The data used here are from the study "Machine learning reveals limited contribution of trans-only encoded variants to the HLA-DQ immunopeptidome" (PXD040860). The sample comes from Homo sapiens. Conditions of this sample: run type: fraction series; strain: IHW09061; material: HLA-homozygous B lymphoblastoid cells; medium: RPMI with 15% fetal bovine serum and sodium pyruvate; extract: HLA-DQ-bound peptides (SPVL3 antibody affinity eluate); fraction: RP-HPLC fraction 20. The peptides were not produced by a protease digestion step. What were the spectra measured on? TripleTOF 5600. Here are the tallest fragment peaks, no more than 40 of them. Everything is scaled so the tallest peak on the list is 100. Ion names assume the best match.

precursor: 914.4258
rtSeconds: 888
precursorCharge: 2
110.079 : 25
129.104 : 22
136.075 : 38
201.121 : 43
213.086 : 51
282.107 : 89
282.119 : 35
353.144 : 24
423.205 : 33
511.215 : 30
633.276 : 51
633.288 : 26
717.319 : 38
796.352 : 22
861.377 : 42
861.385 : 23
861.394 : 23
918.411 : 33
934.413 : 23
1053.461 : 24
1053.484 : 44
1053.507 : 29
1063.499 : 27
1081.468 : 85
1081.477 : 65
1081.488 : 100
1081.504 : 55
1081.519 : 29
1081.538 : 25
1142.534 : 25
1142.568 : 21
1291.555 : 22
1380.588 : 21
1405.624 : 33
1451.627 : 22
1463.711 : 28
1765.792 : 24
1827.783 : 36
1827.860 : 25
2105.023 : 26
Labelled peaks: {"Imm-Y": 136.075, "y2-H2O": 201.121, "internal GHVE": 423.205, "b5": 633.276, "b13-H2O++": 717.319, "b15-H2O++": 796.352, "b7": 861.385, "b8": 918.411, "a9": 1053.484, "b9": 1081.477, "b12": 1380.588, "b13": 1451.627}
ID: FYQGHVEGYPDSAASLS - very likely
Monoisotopic mass: 1826.8111 Da
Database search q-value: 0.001
Organism: Homo sapiens
Observed mass: 1826.837 Da
Residues the ladder does not order: F1-H5, V6-E7, P10-S12, A14-S17